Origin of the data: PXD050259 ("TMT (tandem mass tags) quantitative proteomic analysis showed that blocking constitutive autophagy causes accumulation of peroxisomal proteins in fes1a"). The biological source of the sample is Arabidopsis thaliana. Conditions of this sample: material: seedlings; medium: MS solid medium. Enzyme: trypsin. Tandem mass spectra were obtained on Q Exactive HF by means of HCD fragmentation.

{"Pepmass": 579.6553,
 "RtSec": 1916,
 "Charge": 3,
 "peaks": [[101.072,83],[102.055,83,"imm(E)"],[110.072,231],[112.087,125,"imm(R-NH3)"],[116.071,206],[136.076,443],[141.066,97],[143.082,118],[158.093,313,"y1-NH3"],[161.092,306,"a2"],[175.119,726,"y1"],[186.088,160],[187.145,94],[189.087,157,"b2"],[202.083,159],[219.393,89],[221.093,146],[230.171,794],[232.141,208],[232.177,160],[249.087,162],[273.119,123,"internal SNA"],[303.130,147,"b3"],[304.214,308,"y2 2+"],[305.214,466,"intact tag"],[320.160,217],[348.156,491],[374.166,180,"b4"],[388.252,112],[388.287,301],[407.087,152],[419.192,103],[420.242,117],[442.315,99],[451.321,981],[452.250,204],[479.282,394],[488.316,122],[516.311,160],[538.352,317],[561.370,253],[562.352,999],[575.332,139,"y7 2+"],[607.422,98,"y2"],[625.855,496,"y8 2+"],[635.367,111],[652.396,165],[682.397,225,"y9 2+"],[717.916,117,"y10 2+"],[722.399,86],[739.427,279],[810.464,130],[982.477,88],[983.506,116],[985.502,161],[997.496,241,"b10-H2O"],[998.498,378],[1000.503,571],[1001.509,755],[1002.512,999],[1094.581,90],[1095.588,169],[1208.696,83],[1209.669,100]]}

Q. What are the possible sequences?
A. TSNAITLNEADK[TMTpro]R (prob. 0.99)

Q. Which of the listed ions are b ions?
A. b2, b3 and b4.